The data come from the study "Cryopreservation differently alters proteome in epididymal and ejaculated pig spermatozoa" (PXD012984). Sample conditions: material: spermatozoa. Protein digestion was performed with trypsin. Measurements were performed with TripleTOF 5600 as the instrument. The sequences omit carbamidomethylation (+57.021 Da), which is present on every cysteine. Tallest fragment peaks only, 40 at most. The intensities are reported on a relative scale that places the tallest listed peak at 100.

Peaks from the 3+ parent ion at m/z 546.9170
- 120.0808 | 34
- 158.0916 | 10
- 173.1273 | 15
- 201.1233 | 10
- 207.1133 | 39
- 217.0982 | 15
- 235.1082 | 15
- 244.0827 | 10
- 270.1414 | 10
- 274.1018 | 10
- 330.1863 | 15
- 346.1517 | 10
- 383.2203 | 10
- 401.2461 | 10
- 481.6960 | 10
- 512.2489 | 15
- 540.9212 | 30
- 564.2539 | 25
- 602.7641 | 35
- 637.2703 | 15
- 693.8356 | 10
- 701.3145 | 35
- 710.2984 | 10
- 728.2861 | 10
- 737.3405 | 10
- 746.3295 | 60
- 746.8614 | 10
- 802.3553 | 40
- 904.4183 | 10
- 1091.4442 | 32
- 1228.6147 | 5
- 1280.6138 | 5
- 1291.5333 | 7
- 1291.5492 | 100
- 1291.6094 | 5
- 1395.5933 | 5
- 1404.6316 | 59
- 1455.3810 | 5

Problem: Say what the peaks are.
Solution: 564.25 [y5], 701.31 [y6], 802.36 [y7], 481.70 [y8 2+], 1091.44 [y9], 602.76 [y10 2+], 1291.55 [y11], 1404.63 [y12], 746.33 [y13 2+], 235.11 [b2], 158.09 [y1-NH3], 637.27 [y11-H2O 2+], 737.34 [y13-H2O 2+], 217.10 [b2-H2O], 330.19 [b3-H2O], 207.11 [a2], 540.92 [p-H2O 3+], 173.13 [int. SL-CO], 201.12 [int. SL], 120.08 [F immonium]

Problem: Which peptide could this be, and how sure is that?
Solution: FSLSLECTHCTAGR, 0.99